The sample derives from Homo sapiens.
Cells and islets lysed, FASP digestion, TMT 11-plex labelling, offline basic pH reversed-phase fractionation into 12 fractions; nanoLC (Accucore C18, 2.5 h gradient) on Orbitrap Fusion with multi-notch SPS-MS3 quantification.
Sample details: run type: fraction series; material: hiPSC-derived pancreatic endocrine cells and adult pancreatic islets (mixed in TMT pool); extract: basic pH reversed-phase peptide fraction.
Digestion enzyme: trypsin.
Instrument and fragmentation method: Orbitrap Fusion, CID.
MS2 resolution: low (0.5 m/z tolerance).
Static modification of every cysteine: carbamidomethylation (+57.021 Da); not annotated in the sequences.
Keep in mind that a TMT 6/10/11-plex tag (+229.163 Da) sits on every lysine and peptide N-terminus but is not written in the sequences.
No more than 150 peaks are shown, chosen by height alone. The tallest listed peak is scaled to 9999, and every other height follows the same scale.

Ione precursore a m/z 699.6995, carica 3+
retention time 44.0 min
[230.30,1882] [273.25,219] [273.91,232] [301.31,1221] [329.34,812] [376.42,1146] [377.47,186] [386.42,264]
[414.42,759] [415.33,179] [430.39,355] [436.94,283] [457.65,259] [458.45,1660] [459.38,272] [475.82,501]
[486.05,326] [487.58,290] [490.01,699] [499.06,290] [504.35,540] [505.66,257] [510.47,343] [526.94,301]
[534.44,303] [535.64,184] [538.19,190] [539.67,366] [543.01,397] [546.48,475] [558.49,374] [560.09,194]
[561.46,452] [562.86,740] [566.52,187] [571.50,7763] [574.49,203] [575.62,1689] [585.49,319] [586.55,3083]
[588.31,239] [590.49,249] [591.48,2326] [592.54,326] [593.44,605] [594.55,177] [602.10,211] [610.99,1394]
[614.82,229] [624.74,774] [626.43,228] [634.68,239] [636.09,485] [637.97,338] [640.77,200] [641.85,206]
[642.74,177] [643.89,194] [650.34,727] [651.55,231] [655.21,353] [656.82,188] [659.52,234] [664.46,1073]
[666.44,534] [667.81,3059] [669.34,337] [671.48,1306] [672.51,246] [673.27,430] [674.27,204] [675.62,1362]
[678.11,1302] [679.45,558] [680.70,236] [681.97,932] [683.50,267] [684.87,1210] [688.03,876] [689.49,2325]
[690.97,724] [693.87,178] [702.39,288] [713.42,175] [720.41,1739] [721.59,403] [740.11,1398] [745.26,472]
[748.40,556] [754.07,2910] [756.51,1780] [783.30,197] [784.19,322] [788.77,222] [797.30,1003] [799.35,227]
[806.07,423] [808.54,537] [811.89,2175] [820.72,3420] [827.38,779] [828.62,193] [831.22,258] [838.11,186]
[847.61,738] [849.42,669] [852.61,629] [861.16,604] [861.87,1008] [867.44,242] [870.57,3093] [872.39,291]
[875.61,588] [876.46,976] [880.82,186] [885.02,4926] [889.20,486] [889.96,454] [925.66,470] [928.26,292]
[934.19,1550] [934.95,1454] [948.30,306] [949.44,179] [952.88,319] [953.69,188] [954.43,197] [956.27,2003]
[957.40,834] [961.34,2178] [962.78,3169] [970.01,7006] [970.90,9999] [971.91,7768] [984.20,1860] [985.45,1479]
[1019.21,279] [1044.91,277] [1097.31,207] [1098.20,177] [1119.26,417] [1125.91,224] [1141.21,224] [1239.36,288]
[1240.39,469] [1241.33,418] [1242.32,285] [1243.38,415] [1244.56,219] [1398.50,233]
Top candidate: VEQLGAEGNVEESQK + a sodium ion in place of a proton (+21.982 Da) (site open), 0.90
From protein: Putative RNA-binding protein Luc7-like 2 (LUC7L2, Q9Y383)
Residues: 140-154
Protein's organism: Homo sapiens
Observed mass: 2096.077 Da
What each peak is: 301.31 a1, 329.34 b1, 376.42 y1, 377.47 y1 iso1, 430.39 a2, 458.45 b2, 459.38 b2 iso1, 504.35 y2, 571.50 y8++, 586.55 b3, 591.48 y3, 592.54 y3 iso1, 671.48 y10++ or a4, 689.49 b11++, 720.41 y4, 721.59 y4 iso1, 754.07 b12++, 756.51 b5 or y12++, 797.30 b13++, 820.72 y13++, 861.87 b14++, 885.02 y14++, 970.90 y6, 971.91 y6 iso1